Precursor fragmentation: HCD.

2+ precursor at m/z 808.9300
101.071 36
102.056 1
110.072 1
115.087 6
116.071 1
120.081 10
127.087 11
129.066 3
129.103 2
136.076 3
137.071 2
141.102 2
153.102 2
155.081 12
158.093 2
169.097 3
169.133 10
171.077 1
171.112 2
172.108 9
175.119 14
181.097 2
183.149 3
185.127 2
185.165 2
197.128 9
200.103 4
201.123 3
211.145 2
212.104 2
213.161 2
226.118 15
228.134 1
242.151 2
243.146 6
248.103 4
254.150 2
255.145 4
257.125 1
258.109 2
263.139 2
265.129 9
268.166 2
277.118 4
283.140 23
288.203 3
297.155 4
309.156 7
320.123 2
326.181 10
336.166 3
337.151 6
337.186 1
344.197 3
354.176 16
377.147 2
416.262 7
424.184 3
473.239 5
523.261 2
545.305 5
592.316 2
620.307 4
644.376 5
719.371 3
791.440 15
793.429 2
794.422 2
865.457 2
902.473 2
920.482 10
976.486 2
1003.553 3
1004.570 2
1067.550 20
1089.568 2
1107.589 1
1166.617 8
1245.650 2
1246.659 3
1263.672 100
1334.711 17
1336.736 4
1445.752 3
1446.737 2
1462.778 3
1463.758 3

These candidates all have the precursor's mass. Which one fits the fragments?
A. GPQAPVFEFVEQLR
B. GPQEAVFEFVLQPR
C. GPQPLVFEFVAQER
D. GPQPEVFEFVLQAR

(A)
Match counts for b and y ions: 15 for A, 5 for B, 5 for C and 5 for D.

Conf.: 0.99
Identified fragments:
  1263.672 y10
  101.071 immonium Q
  283.140 b3
  1067.550 y8
  1334.711 y11
  354.176 b4
  226.118 int(PQ)
  791.440 y6
  175.119 y1
  155.081 b2
  127.087 a2
  169.133 int(PV-CO)
  326.181 a4
  120.081 immonium F
  920.482 y7
  172.108 int(QA-CO)
  197.128 int(PV)
  265.129 b3-H2O
  1166.617 y9
  416.262 y3
  337.151 b4-NH3
  545.305 y4
  473.239 int(PVFE)
  644.376 y5
  620.307 int(PVFEF)
  255.145 a3
  297.155 int(PQA)
  277.118 int(FE)
  200.103 int(QA)
  719.371 int(PVFEFV)
  344.197 int(PVF)
  169.097 int(AP)
  1462.778 y12
  424.184 int(FEF)
  288.203 y2
  1445.752 y12-NH3
  336.166 b4-H2O
  268.166 int(APV)
  141.102 int(AP-CO)
  158.093 y1-NH3
  242.151 int(QL)
  902.473 y7-H2O
  1245.650 y10-H2O
  258.109 int(EQ)
  137.071 b2-H2O
  102.056 immonium E